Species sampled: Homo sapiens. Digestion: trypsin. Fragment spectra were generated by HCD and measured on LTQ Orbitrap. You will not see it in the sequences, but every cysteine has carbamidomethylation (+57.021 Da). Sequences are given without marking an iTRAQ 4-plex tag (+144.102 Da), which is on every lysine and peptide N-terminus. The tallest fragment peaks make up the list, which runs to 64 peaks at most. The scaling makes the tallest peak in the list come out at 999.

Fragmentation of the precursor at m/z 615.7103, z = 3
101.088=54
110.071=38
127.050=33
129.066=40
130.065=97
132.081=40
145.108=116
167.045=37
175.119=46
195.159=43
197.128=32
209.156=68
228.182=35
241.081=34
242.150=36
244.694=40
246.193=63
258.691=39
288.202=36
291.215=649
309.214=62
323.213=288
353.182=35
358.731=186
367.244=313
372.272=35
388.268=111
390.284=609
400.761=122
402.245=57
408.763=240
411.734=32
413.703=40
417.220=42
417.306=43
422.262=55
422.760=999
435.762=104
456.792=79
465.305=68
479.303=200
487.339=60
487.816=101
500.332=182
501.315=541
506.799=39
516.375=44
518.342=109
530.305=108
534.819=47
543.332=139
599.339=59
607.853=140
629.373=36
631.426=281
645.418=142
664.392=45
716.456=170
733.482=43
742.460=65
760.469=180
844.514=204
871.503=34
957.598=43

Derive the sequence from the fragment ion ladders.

Precursor m/z 615.7103, charge 3+, neutral mass 1844.109 Da.

The y ions, taken from the C-terminus, build up from water plus a proton (19.018):
y1 291.215: +272.197 = K(+144.10)
y2 390.284: +99.069 = V
y3 518.342: +128.058 = Q
y4 631.426: +113.084 = L/I
y5 760.469: +129.043 = E
Final y -> MH+: 1084.65 = an unread stretch

b series from the N-terminal end, starting value H+ (1.007):
b1 417.306: +416.299 = K(+144.10) with the terminal +144.10
b2 516.375: +99.069 = V
b3 645.418: +129.043 = E
b4 716.456: +71.038 = A
b5 844.514: +128.058 = Q
b6 957.598: +113.084 = L/I

The complement of y 760.469 lies 128.06 from b 957.598: Q

Sequence matched: KVEAQLQELQVK (theoretical mass 1844.110 Da). Note that the steps do not separate L from I.

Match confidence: 99%
Identified fragments:
- 422.760: b5++
- 291.215: y1+
- 390.284: y2+
- 501.315: y7++
- 323.213: b3++
- 631.426: y4+
- 844.514: b5+
- 479.303: b6++
- 358.731: b4++
- 500.332: y3-H2O+
- 760.469: y5+
- 716.456: b4+
- 645.418: b3+
- 607.853: b8++
- 543.332: b7++
- 145.108: tag ion
- 518.342: y3+
- 435.762: y6-H2O++
- 209.156: b1++
- 742.460: y5-H2O+
- 599.339: b8-NH3++
- 534.819: b7-NH3++
- 664.392: b9++
- 516.375: b2+
- 957.598: b6+
- 417.306: b1+
- 258.691: b2++
- 242.150: QL internal
- 372.272: y2-H2O+
- 871.503: y6-NH3+